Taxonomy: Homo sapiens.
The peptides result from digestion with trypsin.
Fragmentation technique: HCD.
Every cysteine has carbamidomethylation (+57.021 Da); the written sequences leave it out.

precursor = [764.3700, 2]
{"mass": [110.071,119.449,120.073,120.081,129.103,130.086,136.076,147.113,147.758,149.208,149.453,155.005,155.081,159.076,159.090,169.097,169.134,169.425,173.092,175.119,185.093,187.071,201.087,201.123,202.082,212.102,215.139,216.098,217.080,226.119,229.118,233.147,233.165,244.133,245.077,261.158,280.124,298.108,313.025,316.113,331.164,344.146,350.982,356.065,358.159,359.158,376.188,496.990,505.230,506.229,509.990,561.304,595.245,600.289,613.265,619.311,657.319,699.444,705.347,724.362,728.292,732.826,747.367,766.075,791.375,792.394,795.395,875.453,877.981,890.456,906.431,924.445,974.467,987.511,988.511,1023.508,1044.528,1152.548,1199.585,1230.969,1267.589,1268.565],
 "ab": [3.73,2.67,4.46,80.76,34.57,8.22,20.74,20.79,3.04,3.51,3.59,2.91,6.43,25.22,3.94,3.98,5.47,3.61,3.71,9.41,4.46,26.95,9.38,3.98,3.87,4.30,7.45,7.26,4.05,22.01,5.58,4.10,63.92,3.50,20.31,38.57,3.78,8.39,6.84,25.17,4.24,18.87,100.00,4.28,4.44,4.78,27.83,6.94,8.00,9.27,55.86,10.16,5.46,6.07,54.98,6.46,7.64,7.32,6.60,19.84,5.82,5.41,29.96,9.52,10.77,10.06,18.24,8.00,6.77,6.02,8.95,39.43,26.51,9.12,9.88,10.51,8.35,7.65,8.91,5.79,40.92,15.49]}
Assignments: {"immonium F": 120.081, "y1-H2O+": 129.103, "y1-NH3+": 130.086, "immonium Y": 136.076, "y1+": 147.113, "a2+": 233.165, "y2-NH3+": 244.133, "b2+": 261.158, "int DEV": 344.146, "int LDE": 358.159, "b3+": 376.188, "b4+": 505.230, "y5+": 561.304, "y6+": 724.362, "y7+": 795.395, "y8-H2O+": 906.431, "y8+": 924.445, "y9+": 1023.508, "y10+": 1152.548, "b11+": 1267.589}
Peptide candidates: {"FLDEVQ(+0.98)AYSNVNK": 0.99}
PTMs: deamidation on Q6
Formula: C68H102N16O24
Calculated mass: 1526.7253 Da
Mass error: +0.1 ppm
Intensity explained: 41%
Backbone bonds with an ion: 9 of 12
Source protein: Rho GTPase-activating protein 22 (ARHGAP22, Q7Z5H3)
Residues: 290-302
Organism: Homo sapiens
Observed mass: 1526.725 Da
Residues whose order the peaks leave open: F1-L2, S9-V11